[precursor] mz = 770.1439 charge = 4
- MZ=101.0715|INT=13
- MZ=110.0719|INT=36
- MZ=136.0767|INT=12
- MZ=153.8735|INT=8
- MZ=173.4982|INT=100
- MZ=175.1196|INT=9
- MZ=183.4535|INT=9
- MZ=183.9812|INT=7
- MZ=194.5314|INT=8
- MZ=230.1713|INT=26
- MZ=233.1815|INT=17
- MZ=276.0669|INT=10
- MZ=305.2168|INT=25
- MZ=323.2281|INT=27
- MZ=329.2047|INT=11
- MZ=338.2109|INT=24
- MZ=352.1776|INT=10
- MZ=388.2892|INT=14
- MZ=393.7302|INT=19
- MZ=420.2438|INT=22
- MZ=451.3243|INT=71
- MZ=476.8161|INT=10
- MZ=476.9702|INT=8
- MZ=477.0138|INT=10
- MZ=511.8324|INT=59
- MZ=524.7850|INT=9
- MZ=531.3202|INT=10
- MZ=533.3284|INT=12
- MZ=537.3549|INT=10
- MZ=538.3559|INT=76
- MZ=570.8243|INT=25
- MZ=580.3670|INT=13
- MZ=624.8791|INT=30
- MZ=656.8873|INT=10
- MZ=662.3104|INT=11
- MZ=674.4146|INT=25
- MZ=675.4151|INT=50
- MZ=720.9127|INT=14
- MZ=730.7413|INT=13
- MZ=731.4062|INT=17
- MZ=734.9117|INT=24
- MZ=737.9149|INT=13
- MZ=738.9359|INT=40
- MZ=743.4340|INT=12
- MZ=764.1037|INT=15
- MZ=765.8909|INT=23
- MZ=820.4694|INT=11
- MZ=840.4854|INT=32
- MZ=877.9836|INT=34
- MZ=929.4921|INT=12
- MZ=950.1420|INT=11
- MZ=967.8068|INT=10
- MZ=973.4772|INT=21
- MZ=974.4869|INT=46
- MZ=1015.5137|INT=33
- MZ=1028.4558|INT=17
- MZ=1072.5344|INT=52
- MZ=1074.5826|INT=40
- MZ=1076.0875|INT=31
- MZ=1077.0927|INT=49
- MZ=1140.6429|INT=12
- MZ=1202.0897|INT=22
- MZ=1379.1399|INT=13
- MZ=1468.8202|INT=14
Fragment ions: 451.3243 y1 +K(+304.21), 538.3559 y2 +S, 675.4151 y3 +H, 338.2109 y3^2, 524.7850 y6^2 +NMQ, 662.3104 y8^2 +C(+57.02)D, 1028.4558 y14^2, 420.2438 b1 +(+304.21)-D, 533.3284 b2 +I, 511.8324 b4^2 +GK(+304.21), 624.8791 b6^2 +PE, 674.4146 b7^2 +V, 738.9359 b8^2 +E, 820.4694 b9^2 +Y, 877.9836 b10^2 +D, 1015.5137 b12^2 +C(+57.02)D, 1072.5344 b13^2 +N, 1202.0897 b15^2 +MQ, 329.2047 y3-H2O^2, 393.7302 y4-NH3^2, 765.8909 p-NH3^4, 276.0669 int(DC(+57.02)), 101.0715 immonium Q, 110.0719 immonium H, 136.0767 immonium Y, 305.2168 cleaved tag
Potential peptides:
  (+304.21)-DIGK(+304.21)PEVEYDC(+57.02)DNMQHSK(+304.21) (almost certain)
PTMs: a TMTpro tag on the N-terminus, a TMTpro tag on K4, carbamidomethylation on C11 and a TMTpro tag on K18
Theoretical neutral mass: 3076.5416 Da
Error: +1.6 ppm
Share of listed intensity explained: 51%
Bonds covered: 13 of 17
Neutral mass: 3076.546 Da
Residues whose order the peaks leave open: G3-K4, P5-E6, C11-D12, M14-Q15

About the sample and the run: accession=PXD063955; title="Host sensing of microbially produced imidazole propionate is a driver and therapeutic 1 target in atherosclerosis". Species sampled: Mus musculus. Proteins were subjected to digestion with trypsin. The instrument was Orbitrap Fusion, and the fragmentation method was HCD.